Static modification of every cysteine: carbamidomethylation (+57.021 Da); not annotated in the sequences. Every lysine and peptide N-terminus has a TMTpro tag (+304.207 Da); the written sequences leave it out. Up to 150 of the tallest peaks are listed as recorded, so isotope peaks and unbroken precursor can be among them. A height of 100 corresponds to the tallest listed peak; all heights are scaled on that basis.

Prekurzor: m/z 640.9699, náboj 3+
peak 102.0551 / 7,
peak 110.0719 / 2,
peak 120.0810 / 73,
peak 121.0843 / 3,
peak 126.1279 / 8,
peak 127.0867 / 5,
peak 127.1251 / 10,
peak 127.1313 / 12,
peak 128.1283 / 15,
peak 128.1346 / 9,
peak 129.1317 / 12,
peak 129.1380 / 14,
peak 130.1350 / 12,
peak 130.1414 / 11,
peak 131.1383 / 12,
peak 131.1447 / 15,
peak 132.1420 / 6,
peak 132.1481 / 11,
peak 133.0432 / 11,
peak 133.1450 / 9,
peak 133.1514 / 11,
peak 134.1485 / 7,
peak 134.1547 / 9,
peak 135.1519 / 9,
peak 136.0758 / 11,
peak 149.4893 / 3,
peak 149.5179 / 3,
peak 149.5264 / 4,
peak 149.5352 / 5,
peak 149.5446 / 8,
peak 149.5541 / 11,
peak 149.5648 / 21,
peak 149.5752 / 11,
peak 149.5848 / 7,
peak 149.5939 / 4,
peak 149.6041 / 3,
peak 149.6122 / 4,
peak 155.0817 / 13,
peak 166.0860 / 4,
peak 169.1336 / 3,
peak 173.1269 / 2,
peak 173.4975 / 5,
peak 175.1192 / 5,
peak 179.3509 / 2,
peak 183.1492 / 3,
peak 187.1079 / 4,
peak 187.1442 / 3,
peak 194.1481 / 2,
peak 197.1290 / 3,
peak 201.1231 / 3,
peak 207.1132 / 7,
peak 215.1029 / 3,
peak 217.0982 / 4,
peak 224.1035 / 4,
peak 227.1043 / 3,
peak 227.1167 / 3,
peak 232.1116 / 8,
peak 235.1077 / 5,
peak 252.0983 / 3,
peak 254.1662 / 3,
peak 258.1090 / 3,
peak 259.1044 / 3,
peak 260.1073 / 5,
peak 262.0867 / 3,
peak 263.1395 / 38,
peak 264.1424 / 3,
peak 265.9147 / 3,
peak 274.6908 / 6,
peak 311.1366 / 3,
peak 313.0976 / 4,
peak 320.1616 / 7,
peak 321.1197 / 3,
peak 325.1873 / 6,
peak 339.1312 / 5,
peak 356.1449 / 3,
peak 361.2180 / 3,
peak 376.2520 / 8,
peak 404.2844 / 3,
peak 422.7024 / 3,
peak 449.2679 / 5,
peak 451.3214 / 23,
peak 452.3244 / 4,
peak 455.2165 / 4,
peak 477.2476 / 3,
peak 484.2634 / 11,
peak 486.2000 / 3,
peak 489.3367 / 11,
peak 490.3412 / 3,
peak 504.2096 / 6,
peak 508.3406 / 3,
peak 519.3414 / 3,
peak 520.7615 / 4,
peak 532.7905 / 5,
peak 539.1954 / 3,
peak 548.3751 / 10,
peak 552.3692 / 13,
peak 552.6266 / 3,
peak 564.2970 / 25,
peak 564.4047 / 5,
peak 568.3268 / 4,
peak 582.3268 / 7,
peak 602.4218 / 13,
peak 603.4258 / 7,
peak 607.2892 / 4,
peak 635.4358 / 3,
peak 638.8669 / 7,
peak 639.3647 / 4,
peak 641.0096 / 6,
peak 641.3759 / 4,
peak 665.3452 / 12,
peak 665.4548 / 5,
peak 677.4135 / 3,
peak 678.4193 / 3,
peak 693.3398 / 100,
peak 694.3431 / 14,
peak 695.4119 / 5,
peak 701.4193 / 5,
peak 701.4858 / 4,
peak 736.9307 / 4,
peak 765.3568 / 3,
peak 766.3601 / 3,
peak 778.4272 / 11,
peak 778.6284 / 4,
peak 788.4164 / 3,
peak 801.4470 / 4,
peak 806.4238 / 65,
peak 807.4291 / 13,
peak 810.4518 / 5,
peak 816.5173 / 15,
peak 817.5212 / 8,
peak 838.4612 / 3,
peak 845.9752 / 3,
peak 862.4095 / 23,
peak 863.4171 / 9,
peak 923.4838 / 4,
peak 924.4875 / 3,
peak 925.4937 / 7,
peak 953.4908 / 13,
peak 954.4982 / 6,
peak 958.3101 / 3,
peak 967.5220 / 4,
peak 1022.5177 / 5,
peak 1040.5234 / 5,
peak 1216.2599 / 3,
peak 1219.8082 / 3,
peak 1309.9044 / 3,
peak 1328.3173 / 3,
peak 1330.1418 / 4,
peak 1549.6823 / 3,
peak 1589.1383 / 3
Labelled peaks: 102.0551 [immonium E], 120.0810 [immonium F], 121.0843 [immonium F M+1], 126.1279 [reporter], 127.0867 [GP-CO internal], 127.1251 [reporter], 127.1313 [reporter], 128.1283 [reporter], 128.1346 [reporter], 129.1317 [reporter], 129.1380 [reporter], 130.1350 [reporter], 130.1414 [reporter], 131.1383 [reporter], 131.1447 [reporter], 132.1420 [reporter], 132.1481 [reporter], 133.0432 [immonium C(cam)], 133.1450 [reporter], 133.1514 [reporter], 134.1485 [reporter], 134.1547 [reporter], 135.1519 [reporter], 155.0817 [GP internal], 166.0860 [y1], 187.1079 [VS internal], 207.1132 [FS-CO internal], 217.0982 [FS-H2O internal], 232.1116 [CV-CO internal], 235.1077 [FS internal], 259.1044 [SNG internal], 260.1073 [CV internal], 262.0867 [TC internal], 263.1395 [y2], 264.1424 [y2 M+1], 320.1616 [y3], 449.2679 [b2], 504.2096 [y5-NH3], 564.2970 [b3], 665.3452 [a4], 693.3398 [b4], 694.3431 [b4 M+1], 778.4272 [a5], 788.4164 [b5-H2O], 806.4238 [b5], 807.4291 [b5 M+1], 925.4937 [a6], 953.4908 [b6], 954.4982 [b6 M+1], 1022.5177 [b7-H2O], 1040.5234 [b7]
Best candidate: GSDELFSTCVSNGPF
Estimated confidence: 99%
Modified residues: only the fixed ones
Elemental formula: C77[13C]7H126N18[15N]2O29S
Theoretical neutral mass: 1919.8896 Da
Matched intensity: 57%
Backbone bonds with an ion: 9 of 14
Protein's organism: Mus musculus
Termini: one end was not made by the enzyme
Order taken from the database: G1-S2, T8-N12

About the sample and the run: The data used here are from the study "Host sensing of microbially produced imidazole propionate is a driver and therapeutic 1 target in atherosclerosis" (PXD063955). The analysed material came from Mus musculus. Peptides were produced with trypsin as the protease. Tandem mass spectra were obtained on Orbitrap Fusion by means of HCD fragmentation.